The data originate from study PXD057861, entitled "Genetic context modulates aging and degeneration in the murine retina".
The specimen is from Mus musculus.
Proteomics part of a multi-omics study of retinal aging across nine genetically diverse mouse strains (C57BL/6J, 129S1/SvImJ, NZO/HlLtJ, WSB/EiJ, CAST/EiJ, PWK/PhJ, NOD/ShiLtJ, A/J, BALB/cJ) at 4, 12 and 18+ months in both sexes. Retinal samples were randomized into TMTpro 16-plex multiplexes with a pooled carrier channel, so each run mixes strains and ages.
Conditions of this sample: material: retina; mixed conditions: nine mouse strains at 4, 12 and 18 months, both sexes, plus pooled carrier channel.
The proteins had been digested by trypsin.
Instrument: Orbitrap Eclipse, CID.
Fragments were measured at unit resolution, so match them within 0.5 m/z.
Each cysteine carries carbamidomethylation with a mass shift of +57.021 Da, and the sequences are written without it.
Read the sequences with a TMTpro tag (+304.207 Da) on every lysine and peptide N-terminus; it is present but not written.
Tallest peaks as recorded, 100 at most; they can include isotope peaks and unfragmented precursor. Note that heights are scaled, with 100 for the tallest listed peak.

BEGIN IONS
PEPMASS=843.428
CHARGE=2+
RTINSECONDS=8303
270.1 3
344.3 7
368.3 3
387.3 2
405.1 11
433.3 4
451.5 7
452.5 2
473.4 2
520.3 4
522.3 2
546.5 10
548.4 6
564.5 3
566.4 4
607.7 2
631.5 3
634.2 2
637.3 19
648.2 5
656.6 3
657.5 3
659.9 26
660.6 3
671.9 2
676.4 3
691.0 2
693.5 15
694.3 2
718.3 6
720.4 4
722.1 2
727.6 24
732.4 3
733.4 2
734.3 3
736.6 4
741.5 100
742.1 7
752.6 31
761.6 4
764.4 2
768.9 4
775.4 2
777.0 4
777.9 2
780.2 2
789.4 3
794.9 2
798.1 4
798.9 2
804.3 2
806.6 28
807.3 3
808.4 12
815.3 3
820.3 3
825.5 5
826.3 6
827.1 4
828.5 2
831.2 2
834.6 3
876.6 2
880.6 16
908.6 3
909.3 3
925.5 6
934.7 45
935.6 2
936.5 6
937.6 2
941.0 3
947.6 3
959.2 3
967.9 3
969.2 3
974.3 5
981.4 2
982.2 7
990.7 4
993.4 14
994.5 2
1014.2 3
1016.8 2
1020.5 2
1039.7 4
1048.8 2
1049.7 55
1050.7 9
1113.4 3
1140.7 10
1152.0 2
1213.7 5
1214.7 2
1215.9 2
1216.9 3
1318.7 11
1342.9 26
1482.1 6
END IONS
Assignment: GLAFIQDPDGYW, confident
Formula: C74[13C]7H113N15[15N]2O22; Cleavages seen: 6 of 11; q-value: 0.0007; Cleavage: one end was not made by the enzyme
Peak labels: 368.3 y2 | 522.3 y4-H2O | 546.5 b3 | 637.3 y5 | 693.5 b4 | 694.3 b4+i | 734.3 y6-H2O | 752.6 y6 | 806.6 b5 | 880.6 y7 | 934.7 b6 | 935.6 b6+i | 993.4 y8 | 994.5 y8+i | 1049.7 b7 | 1050.7 b7+i | 1140.7 y9 | 1318.7 b10